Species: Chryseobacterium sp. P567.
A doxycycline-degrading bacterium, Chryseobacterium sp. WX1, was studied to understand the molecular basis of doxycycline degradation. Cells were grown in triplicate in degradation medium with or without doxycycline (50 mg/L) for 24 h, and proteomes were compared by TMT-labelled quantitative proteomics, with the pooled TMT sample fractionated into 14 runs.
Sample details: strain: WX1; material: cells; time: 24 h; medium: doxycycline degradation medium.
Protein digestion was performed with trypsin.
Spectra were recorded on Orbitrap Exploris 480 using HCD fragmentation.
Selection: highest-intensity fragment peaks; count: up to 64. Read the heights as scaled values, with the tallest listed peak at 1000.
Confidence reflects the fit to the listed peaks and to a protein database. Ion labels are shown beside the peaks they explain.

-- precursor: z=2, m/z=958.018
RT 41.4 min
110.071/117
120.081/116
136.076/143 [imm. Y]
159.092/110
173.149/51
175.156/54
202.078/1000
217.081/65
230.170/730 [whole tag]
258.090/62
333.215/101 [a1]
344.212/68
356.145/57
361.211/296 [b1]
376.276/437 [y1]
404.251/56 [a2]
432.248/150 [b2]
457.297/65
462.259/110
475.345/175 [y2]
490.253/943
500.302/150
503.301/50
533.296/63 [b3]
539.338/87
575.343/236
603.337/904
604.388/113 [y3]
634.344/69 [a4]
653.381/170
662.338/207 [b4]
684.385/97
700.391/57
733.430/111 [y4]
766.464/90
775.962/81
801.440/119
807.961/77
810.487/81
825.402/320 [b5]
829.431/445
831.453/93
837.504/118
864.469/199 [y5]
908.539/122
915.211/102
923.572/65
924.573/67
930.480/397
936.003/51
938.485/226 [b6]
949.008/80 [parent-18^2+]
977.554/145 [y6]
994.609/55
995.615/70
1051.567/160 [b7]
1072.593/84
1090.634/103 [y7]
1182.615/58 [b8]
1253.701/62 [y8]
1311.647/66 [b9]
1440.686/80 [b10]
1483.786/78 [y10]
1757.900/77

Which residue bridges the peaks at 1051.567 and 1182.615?
The gap comes to 131.048. The residue that fits is methionine (M), residue mass 131.040.

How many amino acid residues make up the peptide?
The peptide has 12 residues.

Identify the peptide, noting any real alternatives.
(+229.16)-MATEYIIMEEVK(+229.16) - 99%